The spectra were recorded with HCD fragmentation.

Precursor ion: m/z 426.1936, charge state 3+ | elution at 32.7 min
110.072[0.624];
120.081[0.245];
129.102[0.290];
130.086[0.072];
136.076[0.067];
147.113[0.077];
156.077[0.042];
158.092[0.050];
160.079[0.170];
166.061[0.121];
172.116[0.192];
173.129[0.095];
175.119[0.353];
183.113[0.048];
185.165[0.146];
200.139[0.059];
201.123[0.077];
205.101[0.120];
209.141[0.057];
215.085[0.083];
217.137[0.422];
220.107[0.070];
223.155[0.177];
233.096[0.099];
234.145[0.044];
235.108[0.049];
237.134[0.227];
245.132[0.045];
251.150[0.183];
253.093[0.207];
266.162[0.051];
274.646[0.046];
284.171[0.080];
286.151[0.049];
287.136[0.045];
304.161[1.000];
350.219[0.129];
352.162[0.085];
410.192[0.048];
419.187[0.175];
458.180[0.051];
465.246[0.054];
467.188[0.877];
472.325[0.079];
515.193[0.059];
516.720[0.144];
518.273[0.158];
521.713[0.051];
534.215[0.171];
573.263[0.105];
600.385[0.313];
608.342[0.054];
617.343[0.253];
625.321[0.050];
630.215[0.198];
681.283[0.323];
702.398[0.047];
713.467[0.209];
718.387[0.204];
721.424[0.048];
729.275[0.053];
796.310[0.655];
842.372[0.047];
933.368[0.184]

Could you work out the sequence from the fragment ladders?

Converting the precursor at m/z 426.1936 (3+) to neutral mass gives 1275.559 Da.

The y-ion series, read from the C-terminus, with a start of 19.018 (water plus a proton):
y1 175.119: +156.101 = R
y2 304.161: +129.042 = E
y3 419.187: +115.026 = D
y4 534.215: +115.028 = D
y5 681.283: +147.068 = F
y6 796.310: +115.027 = D
y7 933.368: +137.058 = H
Beyond the last y ion, up to the whole peptide (MH+): 343.20 = a gap that this step does not resolve

These singly charged ions give only part of the sequence: [343.20 Da]HDFDDER.

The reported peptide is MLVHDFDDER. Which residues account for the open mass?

The gap of 343.20 is MLV, calculated 343.193.
Total: 1275.555 Da calculated, 1275.559 Da from the precursor.

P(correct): 0.99
Peak identities: 110.072 is imm. H; 120.081 is imm. F; 158.092 is y1-17; 175.119 is y1; 209.141 is int(VH-28); 217.137 is a2; 237.134 is int(VH); 245.132 is b2; 253.093 is int(HD); 286.151 is y2-18; 287.136 is y2-17; 304.161 is y2; 350.219 is int(LVH); 352.162 is int(VHD); 419.187 is y3; 458.180 is y7-18^2; 465.246 is int(LVHD); 467.188 is y7^2; 516.720 is y8^2; 534.215 is y4; 573.263 is y9^2; 681.283 is y5; 796.310 is y6; 933.368 is y7